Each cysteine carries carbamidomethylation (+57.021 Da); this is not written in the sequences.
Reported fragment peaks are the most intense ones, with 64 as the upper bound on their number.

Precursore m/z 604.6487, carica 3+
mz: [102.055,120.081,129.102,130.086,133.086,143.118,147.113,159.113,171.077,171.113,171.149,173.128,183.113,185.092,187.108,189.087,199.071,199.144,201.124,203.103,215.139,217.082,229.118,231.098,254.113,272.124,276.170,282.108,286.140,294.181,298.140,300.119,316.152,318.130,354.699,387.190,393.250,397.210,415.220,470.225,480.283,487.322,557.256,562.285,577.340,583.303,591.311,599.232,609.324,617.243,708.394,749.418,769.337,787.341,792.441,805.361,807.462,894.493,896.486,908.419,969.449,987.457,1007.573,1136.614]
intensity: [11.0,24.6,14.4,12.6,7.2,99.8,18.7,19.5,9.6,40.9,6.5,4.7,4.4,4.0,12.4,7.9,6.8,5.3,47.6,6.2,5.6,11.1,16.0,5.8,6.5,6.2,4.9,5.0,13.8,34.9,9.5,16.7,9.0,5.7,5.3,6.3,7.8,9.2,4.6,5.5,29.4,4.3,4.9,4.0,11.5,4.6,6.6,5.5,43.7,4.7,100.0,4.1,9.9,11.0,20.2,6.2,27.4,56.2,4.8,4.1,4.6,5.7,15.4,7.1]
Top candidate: GLDTTSTELSVVESVFK
P(correct): 0.99
Modified residues: none
Molecular formula: C79H130N18O30
Calculated monoisotopic mass: 1810.9200 Da
Precursor error: +2.3 ppm
Protein: Eukaryotic translation initiation factor 6 (EIF6, P56537)
Residues: 207-223
Precursor neutral mass: 1810.924 Da
Order not shown by the fragments: G1-L2, T5-T7
Peak labels: immonium E at 102.055 | immonium F at 120.081 | y(1)-18 at 129.102 | y(1)-17 at 130.086 | a(2) at 143.118 | y(1) at 147.113 | internal-SV-28 at 159.113 | internal-TS-18 at 171.077 | b(2) at 171.113 | internal-VV-28 at 171.149 | internal-LS-28 at 173.128 | internal-LS-18 at 183.113 | internal-TT-18 at 185.092 | internal-SV at 187.108 | internal-TS at 189.087 | internal-DT-18 at 199.071 | internal-VV at 199.144 | internal-LS at 201.124 | internal-TT at 203.103 | internal-DT at 217.082 | internal-LD at 229.118 | internal-TE at 231.098 | y(2)-18 at 276.170 | b(3) at 286.140 | y(2) at 294.181 | internal-VES-18 at 298.140 | internal-DTT-18 at 300.119 | internal-VES at 316.152 | internal-DTT at 318.130 | y(6)^2 at 354.699 | b(4) at 387.190 | y(3) at 393.250 | internal-SVVE at 415.220 | b(5)-18 at 470.225 | y(4) at 480.283 | b(6)-18 at 557.256 | y(5)-18 at 591.311 | y(5) at 609.324 | y(6) at 708.394 | b(8)-18 at 787.341 | b(8) at 805.361 | y(7) at 807.462 | y(8) at 894.493 | b(10)-18 at 987.457 | y(9) at 1007.573 | y(10) at 1136.614

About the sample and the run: Sample: Homo sapiens. Conditions of this sample: material: colorectal tissue, microdissected cells (FFPE); clinical group: cancer. Fragmentation used: HCD.